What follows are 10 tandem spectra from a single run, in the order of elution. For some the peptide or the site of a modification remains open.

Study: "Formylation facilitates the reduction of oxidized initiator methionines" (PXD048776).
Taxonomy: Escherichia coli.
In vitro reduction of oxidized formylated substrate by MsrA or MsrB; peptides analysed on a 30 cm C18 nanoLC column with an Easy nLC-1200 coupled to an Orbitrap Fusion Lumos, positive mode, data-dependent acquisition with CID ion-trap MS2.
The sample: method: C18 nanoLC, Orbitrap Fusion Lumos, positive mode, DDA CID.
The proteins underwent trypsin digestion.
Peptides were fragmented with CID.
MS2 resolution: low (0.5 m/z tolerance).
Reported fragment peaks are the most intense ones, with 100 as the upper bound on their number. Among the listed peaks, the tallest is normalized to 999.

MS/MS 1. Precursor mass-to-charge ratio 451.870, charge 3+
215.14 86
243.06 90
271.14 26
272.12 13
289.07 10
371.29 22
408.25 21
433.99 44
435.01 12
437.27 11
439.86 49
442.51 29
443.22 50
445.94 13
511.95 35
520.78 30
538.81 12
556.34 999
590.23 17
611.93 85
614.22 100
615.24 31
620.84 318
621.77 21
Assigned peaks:
520.78 → y(9)++
556.34 → y(10)++
620.84 → y(11)++
243.06 → b(2)
215.14 → a(2)
611.93 → y(11)-H2O++ or y(6)
Top hit: IEAQM[Dioxidation]HGGGHER - very likely

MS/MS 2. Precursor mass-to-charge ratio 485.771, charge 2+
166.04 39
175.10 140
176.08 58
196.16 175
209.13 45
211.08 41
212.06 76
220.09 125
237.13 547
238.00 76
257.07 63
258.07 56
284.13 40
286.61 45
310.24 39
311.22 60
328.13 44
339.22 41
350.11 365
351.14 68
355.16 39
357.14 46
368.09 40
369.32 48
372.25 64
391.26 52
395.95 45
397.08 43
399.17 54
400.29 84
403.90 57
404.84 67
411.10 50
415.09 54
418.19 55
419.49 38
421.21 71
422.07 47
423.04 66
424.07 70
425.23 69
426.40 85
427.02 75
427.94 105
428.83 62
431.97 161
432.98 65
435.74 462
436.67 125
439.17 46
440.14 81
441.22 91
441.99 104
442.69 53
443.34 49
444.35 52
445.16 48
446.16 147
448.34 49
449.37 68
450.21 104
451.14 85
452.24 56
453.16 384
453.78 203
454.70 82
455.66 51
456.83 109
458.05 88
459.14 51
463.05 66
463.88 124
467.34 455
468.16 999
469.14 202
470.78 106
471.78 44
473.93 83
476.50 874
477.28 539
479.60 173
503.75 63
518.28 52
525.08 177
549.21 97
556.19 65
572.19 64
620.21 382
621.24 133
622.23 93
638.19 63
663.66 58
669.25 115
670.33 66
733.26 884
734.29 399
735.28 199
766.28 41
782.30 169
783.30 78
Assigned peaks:
175.10 → y(1)
549.21 → y(4)
620.21 → y(5)
733.26 → y(6)
435.74 → y(7)++
237.13 → b(2)
350.11 → b(3)
421.21 → b(4)
518.28 → b(5)-NH3
209.13 → a(2)
476.50 → precursor-H2O++
351.14 → b(3) M+1
621.24 → y(5) M+1
734.29 → y(6) M+1
Top hit: VHLANIM[Oxidation]R at M+1 - very likely

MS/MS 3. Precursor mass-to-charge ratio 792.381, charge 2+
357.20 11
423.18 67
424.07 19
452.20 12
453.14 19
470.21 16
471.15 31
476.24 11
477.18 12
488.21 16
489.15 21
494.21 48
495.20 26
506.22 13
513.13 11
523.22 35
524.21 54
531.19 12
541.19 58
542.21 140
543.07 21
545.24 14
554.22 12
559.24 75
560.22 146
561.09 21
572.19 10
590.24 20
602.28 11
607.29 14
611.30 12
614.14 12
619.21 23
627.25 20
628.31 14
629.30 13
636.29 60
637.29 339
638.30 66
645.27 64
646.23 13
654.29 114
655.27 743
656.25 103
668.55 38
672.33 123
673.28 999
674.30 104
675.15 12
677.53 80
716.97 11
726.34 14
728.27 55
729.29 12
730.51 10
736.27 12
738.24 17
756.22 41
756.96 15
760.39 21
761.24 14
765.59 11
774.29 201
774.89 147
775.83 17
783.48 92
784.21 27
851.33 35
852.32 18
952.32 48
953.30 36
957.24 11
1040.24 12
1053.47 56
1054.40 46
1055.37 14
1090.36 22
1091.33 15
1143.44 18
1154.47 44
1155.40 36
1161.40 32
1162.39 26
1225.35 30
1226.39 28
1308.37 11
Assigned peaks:
423.18 → y(3)
494.21 → y(4)
851.33 → y(7)
952.32 → y(8)
1053.47 → y(9)
1154.47 → y(10)
677.53 → y(12)++
1090.36 → b(10)
1161.40 → b(11)
783.48 → precursor-H2O++
424.07 → y(3) M+1
852.32 → y(7) M+1
953.30 → y(8) M+1
1054.40 → y(9) M+1
1091.33 → b(10) M+1
1155.40 → y(10) M+1
1162.39 → b(11) M+1
Top hit: TEQATTTDELAFTR - very likely

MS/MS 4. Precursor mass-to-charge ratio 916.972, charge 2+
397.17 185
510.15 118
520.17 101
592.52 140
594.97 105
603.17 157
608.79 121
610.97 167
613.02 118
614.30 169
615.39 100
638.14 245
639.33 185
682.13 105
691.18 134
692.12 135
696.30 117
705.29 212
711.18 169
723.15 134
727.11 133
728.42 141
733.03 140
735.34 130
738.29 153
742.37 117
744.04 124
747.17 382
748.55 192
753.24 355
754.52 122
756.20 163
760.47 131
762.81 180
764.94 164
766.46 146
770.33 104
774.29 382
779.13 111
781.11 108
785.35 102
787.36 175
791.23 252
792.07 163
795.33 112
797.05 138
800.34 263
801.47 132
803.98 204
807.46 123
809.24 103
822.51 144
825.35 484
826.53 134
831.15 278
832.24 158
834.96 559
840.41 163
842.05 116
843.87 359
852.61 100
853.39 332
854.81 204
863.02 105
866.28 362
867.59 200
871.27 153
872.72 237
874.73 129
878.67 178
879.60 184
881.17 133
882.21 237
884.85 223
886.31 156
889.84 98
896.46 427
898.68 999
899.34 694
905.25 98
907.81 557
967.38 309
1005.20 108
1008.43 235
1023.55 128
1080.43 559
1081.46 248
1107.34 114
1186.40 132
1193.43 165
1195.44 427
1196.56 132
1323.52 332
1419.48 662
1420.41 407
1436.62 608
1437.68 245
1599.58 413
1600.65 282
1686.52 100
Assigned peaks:
510.15 → y(4)
638.14 → y(5)
753.24 → y(6)
866.28 → y(7)
1008.43 → y(9)
1193.43 → y(11)
1419.48 → y(13)
774.29 → y(14)++
825.35 → b(8)
896.46 → b(9)
967.38 → b(10)
1080.43 → b(11)
1195.44 → b(12)
1323.52 → b(13)
1436.62 → b(14)
1599.58 → b(15)
843.87 → b(16)++
397.17 → b(4)-NH3 or y(3)
907.81 → precursor-H2O++
826.53 → b(8) M+1
1081.46 → b(11) M+1
1196.56 → b(12) M+1
1420.41 → y(13) M+1
1437.68 → b(14) M+1
1600.65 → b(15) M+1
Top hit: ATLKPEGQAALDQLYSQ - near certain

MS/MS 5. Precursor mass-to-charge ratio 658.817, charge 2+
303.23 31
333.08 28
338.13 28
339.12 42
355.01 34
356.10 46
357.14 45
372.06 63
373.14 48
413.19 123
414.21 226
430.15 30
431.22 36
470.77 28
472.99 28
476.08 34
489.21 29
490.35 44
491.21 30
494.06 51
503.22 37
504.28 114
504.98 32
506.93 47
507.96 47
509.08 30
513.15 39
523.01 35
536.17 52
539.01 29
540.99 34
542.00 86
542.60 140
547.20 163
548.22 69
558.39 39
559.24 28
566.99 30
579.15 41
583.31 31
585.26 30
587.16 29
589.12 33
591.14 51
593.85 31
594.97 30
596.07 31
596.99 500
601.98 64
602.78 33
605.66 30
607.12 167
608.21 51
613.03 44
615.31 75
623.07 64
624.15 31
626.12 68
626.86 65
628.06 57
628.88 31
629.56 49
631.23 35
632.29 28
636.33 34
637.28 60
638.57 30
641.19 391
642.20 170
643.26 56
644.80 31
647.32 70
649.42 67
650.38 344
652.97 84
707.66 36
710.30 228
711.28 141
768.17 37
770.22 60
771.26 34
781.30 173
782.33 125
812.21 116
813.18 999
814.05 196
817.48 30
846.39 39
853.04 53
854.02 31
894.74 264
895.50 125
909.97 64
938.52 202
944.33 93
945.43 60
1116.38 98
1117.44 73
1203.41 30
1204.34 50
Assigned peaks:
547.20 → y(4)
710.30 → y(5)
781.30 → y(6)
944.33 → y(7)
1116.38 → y(9)
1203.41 → y(10)
536.17 → b(5)
607.12 → b(6)
770.22 → b(7)
355.01 → b(4)-H2O
589.12 → b(6)-H2O
548.22 → y(4) M+1
608.21 → b(6) M+1
771.26 → b(7) M+1
945.43 → y(7) M+1
1117.44 → y(9) M+1
Top hit: ISGDYAYGW[Oxidation]LR - likely

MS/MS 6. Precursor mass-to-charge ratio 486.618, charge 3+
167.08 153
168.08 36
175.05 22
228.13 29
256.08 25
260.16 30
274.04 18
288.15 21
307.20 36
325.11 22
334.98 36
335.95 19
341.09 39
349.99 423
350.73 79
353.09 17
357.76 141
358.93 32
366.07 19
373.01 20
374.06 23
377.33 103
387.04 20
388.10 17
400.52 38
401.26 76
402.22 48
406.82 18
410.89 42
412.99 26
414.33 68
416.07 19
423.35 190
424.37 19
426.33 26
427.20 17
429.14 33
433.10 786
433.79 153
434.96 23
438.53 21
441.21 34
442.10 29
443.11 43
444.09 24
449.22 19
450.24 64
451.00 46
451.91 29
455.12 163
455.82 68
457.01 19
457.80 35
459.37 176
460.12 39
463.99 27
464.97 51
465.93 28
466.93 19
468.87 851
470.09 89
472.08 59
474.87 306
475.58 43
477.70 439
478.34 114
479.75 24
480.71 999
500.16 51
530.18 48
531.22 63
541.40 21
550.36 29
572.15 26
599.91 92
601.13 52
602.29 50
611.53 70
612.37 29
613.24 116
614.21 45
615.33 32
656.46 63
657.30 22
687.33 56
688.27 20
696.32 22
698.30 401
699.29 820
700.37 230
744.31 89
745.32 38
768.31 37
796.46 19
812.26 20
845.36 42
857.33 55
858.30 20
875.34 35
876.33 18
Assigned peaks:
260.16 → y(2)
744.31 → y(7)
423.35 → y(8)++
500.16 → b(5)
613.24 → b(6)
357.76 → b(7)++
599.91 → b(12)++
377.33 → b(8)-H2O++
288.15 → a(3)
480.71 → precursor-H2O+++
614.21 → b(6) M+1
745.32 → y(7) M+1
Top hit: M[Oxidation]APALLTGNTIVIK - very likely

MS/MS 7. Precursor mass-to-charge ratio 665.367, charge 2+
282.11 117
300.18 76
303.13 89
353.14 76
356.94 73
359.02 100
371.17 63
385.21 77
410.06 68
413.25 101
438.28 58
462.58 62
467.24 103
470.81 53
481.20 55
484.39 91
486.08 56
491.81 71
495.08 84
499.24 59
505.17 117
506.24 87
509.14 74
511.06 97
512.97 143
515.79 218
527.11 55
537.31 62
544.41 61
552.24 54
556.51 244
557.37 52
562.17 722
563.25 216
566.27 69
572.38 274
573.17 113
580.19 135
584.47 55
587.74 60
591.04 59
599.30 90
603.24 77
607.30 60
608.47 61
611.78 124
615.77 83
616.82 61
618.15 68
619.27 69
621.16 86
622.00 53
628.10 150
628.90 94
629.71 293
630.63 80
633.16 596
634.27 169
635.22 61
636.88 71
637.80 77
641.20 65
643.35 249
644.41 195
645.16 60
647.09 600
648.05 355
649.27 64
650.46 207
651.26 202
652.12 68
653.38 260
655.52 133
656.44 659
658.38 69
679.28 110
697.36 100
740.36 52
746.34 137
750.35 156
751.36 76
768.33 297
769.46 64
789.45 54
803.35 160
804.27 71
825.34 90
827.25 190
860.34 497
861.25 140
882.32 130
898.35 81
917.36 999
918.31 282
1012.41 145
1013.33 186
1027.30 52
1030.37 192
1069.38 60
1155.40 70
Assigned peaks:
303.13 → y(2)
505.17 → y(3)
562.17 → y(4)
633.16 → y(5)
746.34 → y(6)
803.35 → y(7)
860.34 → y(8)
917.36 → y(9)
1030.37 → y(10)
515.79 → y(10)++
572.38 → y(11)++
615.77 → y(12)++
300.18 → b(3)
413.25 → b(4)
697.36 → b(8)
768.33 → b(9)
825.34 → b(10)
282.11 → b(3)-H2O
509.14 → b(6)-H2O
566.27 → b(7)-H2O
679.28 → b(8)-H2O
750.35 → b(9)-H2O
385.21 → a(4)
499.24 → a(6)
740.36 → a(9)
656.44 → precursor-H2O++
563.25 → y(4) M+1
634.27 → y(5) M+1
751.36 → b(9)-H2O M+1
769.46 → b(9) M+1
804.27 → y(7) M+1
861.25 → y(8) M+1
918.31 → y(9) M+1
Top hit: VSILGGGLAGW[Oxidation]QR - very likely

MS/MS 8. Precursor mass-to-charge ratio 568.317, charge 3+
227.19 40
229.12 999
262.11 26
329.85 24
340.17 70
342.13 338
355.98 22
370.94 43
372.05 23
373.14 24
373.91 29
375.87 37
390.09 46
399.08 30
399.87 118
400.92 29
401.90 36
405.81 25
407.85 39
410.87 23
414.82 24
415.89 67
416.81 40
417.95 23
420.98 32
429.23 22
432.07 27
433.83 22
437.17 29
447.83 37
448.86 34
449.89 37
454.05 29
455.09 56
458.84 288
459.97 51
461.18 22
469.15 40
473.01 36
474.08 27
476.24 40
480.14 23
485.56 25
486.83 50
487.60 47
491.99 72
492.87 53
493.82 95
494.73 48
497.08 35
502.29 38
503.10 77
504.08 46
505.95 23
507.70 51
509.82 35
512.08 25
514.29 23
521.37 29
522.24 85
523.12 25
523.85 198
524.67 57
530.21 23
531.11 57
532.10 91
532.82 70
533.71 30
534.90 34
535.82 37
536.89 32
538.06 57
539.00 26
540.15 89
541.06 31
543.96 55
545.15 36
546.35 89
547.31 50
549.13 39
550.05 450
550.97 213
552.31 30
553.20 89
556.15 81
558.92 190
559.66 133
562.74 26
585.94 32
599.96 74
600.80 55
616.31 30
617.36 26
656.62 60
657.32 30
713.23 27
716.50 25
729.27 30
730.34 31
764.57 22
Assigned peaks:
262.11 → y(2)
550.05 → y(10)++
Top hit: AM[Oxidation]LGDVAAQVLLLQSR at M+2 - toss-up

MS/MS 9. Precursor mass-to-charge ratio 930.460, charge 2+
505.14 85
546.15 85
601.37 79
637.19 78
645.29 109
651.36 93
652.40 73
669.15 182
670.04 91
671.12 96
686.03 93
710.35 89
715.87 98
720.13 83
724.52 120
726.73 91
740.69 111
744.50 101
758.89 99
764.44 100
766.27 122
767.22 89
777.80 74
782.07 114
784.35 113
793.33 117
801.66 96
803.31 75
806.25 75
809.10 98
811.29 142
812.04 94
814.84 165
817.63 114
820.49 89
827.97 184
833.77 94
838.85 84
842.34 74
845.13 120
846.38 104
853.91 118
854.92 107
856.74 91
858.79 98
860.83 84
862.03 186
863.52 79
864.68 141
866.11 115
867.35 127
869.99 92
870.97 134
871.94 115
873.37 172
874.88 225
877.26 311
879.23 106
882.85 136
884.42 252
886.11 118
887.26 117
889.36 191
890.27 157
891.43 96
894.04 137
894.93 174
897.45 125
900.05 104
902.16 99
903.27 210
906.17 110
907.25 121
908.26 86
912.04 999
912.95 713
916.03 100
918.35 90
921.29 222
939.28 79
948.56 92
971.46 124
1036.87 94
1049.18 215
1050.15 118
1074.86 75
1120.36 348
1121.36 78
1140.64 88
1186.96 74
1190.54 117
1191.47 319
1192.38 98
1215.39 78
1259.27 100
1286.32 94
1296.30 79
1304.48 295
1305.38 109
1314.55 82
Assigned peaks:
546.15 → y(5)
645.29 → y(6)
889.36 → y(8)
1049.18 → y(9)
1120.36 → y(10)
1191.47 → y(11)
1304.48 → y(12)
669.15 → b(7)
811.29 → b(9)
971.46 → b(10)
1215.39 → b(12)
1314.55 → b(13)
651.36 → b(7)-H2O
921.29 → precursor-H2O++
670.04 → b(7) M+1
1050.15 → y(9) M+1
1121.36 → y(10) M+1
1192.38 → y(11) M+1
1305.38 → y(12) M+1
Top hit: SVANAIIAAC[Carbamidomethyl]DEVLNN[Deamidated]GK - likely or SVANAIIAAC[Carbamidomethyl]DEVLN[Deamidated]NGK - long shot
The peaks do not settle the modification site.

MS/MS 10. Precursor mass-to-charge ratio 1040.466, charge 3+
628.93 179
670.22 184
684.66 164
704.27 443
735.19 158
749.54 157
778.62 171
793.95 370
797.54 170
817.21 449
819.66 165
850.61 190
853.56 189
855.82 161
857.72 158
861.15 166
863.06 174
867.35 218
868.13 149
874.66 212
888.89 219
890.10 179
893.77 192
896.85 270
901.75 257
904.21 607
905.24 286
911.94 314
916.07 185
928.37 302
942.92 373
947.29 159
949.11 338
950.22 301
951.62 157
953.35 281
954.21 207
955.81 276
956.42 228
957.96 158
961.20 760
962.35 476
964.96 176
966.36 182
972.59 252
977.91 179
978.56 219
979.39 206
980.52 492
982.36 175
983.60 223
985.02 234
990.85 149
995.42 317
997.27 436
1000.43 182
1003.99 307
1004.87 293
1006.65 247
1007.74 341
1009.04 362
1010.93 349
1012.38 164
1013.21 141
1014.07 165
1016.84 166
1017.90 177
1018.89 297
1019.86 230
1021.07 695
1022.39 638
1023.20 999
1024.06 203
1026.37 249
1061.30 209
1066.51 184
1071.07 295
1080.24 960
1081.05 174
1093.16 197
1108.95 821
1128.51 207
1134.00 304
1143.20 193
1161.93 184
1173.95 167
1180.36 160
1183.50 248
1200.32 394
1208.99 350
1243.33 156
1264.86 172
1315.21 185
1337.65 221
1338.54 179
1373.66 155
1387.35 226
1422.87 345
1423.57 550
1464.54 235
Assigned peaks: none
Top hit: unidentified